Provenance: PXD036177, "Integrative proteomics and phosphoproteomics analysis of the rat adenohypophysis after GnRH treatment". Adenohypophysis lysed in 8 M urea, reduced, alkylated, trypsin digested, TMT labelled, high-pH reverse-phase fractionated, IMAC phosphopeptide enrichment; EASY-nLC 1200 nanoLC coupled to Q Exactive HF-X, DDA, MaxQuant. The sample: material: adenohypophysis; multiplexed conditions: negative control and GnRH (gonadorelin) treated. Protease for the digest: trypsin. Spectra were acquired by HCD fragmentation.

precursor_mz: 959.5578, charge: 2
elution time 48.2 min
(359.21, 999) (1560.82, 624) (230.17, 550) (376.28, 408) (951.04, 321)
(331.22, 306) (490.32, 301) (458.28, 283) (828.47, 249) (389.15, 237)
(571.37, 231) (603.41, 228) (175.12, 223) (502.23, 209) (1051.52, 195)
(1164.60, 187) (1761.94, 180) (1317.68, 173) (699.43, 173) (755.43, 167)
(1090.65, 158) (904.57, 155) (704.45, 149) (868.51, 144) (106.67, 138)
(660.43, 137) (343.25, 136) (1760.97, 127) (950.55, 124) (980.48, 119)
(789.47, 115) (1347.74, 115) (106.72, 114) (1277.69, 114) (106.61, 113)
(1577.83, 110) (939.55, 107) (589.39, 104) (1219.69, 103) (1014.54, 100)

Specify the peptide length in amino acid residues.
A total of 12 residues.

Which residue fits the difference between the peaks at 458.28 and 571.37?
That is a gap of 113.09, so it matches leucine or isoleucine (L/I) (residue mass 113.08).

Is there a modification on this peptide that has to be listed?
Yes, the peptide is modified: a TMT 6/10/11-plex tag on the N-terminus and a TMT 6/10/11-plex tag on K12.

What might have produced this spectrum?
(tmt)-EVIQEWSLTNIK(tmt)
Match probability: 0.98

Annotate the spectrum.
tag ion (230.17), y1 (376.28), precursor-17^2 (951.04), a1 (331.22), b2 (458.28), b5 (828.47), b3 (571.37), y3 (603.41), b4 (699.43), y7 (1090.65), y6 (904.57), y4 (704.45), precursor-18^2 (950.55), y9 (1347.74), y8 (1219.69), b6 (1014.54)
Another precursor seems to contribute: (tmt)-EPWLLASQYQDAIR, charge 2, m/z 960.02; its peaks: y1 (175.12), b4 (755.43), b5 (868.51), b6 (939.55), y8 (980.48), y9 (1051.52), y10 (1164.60), y11 (1277.69), y13 (1560.82)